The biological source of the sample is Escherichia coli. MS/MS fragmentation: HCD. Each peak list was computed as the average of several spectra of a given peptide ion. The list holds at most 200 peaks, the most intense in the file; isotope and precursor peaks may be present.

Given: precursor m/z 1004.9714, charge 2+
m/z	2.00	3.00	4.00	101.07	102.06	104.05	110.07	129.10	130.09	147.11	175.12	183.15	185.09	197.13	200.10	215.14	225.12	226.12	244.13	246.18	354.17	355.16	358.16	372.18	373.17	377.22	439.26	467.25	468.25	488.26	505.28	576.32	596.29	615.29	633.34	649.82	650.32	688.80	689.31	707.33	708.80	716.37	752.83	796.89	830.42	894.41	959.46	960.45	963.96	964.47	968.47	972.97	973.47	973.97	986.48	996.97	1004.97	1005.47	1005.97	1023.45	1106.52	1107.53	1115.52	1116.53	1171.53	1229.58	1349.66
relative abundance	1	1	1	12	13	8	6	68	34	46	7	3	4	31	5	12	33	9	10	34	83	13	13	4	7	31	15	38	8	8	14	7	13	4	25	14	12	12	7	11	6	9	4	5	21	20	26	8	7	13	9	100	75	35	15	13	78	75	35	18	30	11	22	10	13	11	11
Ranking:
#1 E[-18.0106]IELEDKFENM[+15.9949]GAQMVK	99%
Chemical formula: C86H137N21O30S2; Theoretical neutral mass: 2007.9282 Da; Share of listed intensity explained: 93%; Bond coverage: 14 of 16; From protein: Chaperonin GroEL (groEL, P0A6F5); Protein positions: 59-75; Species: Escherichia coli; Order not shown by the fragments: E1-I2, K7-F8
Peak identities:
101.07 → Imm-Q
102.06 → Imm-E
104.05 → Imm-M
129.10 → y1-H2O
130.09 → y1-NH3
147.11 → y1
197.13 → a2
200.10 → int AQ
225.12 → b2
244.13 → int DK
246.18 → y2
354.17 → b3
355.16 → int EDK-H2O
358.16 → int LED
372.18 → int ELE
373.17 → int EDK
377.22 → y3
439.26 → a4
467.25 → b4
468.25 → b4 13C
488.26 → y4-NH3
505.28 → y4
576.32 → y5
596.29 → b5
615.29 → b10^2
633.34 → y6
649.82 → y11^2
650.32 → y11^2 13C
688.80 → b11^2
689.31 → b11^2 13C
707.33 → y12^2
708.80 → b12-NH3^2
716.37 → y7-CH4SO
752.83 → b13^2
830.42 → y8-CH4SO
894.41 → y8
959.46 → y9-CH4SO
960.45 → y9-CH4SO 13C
968.47 → b8-H2O
972.97 → prec-CH4SO^2
973.47 → prec-CH4SO^2 13C
973.97 → prec-CH4SO^2 13C2
986.48 → b8
1004.97 → prec^2
1005.47 → prec^2 13C
1005.97 → prec^2 13C2
1023.45 → y9
1106.52 → y10-CH4SO
1107.53 → y10-CH4SO 13C
1115.52 → b9
1116.53 → b9 13C
1229.58 → b10
1349.66 → y12-CH4SO